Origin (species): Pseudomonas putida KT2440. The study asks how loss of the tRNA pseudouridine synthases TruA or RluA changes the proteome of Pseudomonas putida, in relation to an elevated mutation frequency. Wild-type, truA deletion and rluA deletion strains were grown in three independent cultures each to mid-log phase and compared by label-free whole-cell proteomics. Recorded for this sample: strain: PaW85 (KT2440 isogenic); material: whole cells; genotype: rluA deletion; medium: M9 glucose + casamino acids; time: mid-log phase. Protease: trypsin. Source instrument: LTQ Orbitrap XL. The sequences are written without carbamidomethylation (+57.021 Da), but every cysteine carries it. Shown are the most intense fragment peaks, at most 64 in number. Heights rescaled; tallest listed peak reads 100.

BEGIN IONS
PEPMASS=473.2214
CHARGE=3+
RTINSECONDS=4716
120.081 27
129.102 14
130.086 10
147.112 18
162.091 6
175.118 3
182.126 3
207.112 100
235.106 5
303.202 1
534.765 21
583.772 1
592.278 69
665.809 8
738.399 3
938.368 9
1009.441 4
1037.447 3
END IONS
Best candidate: SFDGRGNYSMGVK, 0.90
Modifications: none; Theoretical neutral mass: 1416.6456 Da; Intensity explained: 89%
Marked peaks:
147.112	y1
303.202	y3
534.765	y10(2+)
592.278	y11(2+)
665.809	y12(2+)
235.106	b2
129.102	y1-H2O
130.086	y1-NH3
207.112	a2
120.081	F immonium